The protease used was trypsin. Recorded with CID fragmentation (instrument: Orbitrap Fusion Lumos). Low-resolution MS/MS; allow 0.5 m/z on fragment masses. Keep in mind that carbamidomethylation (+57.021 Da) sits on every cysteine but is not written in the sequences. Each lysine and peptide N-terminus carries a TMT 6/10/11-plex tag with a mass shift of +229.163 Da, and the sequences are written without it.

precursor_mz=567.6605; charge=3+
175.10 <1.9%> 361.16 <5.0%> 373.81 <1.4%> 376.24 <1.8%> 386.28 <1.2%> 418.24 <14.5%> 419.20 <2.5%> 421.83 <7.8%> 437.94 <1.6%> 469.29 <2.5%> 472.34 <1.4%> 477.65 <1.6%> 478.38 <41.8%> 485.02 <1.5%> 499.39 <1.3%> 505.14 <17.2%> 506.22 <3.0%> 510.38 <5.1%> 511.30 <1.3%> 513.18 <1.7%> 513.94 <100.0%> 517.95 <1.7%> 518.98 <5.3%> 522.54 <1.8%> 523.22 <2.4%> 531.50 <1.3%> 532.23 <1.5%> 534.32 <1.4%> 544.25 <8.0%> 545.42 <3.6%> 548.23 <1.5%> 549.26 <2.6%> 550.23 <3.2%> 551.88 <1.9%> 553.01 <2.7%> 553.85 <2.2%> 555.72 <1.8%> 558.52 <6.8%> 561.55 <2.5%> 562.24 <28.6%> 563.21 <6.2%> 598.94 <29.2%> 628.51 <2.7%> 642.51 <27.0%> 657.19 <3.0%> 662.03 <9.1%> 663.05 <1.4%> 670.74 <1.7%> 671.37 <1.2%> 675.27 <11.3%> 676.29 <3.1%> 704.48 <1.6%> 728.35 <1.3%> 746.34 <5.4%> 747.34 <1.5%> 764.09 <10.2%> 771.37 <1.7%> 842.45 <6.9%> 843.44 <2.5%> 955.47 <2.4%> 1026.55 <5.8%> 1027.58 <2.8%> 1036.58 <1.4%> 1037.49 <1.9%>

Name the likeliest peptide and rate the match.
LELGEALALGSGWR (confidence 99%)

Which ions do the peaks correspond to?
[(361.16, "y2"), (418.24, "y3"), (419.20, "y3 M+1"), (469.29, "b7-H2O(2+)"), (478.38, "b7(2+)"), (505.14, "y4"), (506.22, "y4 M+1"), (513.94, "b8(2+)"), (544.25, "y5-H2O"), (545.42, "y5-H2O M+1"), (562.24, "y5"), (563.21, "y5 M+1"), (598.94, "b10(2+)"), (642.51, "b11(2+) or b4"), (662.03, "b12-H2O(2+)"), (675.27, "y6"), (676.29, "y6 M+1"), (746.34, "y7"), (747.34, "y7 M+1"), (764.09, "b13(2+)"), (842.45, "b6"), (843.44, "b6 M+1"), (955.47, "b7"), (1026.55, "b8"), (1027.58, "b8 M+1")]